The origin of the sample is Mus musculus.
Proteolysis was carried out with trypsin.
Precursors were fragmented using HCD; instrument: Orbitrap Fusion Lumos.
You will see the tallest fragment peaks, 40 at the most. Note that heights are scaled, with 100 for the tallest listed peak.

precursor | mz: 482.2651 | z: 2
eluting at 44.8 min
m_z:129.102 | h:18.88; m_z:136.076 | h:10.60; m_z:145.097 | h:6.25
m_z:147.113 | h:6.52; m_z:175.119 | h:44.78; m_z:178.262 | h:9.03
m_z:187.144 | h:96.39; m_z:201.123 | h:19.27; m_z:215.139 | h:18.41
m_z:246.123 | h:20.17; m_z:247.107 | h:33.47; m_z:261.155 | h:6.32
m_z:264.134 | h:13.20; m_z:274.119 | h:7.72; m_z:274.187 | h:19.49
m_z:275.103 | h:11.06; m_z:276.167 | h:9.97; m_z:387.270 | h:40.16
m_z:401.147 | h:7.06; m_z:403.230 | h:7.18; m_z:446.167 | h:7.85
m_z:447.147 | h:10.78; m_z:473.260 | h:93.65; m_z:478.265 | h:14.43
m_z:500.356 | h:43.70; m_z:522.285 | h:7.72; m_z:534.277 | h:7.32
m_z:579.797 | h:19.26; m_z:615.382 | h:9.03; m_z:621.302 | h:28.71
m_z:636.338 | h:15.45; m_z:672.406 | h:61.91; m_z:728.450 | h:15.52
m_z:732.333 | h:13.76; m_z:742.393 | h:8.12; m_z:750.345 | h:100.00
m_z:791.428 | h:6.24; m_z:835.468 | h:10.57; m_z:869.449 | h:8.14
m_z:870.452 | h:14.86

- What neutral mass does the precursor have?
  The m/z less the proton mass (1.00728), all multiplied by 2, is 962.516 Da.

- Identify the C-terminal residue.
  R, that is, arginine.

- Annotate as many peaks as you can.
  y1 +R: 175.119
y2 +V: 274.187
y3 +L: 387.270
y4 +I: 500.356
y5 +D: 615.382
y6 +G: 672.406
y7 +Y: 835.468
b2-H2O: 274.119
b2-NH3: 275.103
b4-H2O: 446.167
b4-NH3: 447.147
a2: 264.134
p-H2O++: 473.260
Y immonium: 136.076

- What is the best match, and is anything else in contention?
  {"QYGDILVR": 0.99}

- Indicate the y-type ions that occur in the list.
  y1, y2, y3, y4, y5, y6 and y7.

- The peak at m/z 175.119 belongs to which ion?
  That's y1 at m/z 175.119, in other words the last residue (R), charge 1+.

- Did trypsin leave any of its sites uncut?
  None.

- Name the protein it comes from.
  Cytochrome P450 3A25 (Cyp3a25, O09158), residues 151 to 158 (other genes whose proteins hold it: 2).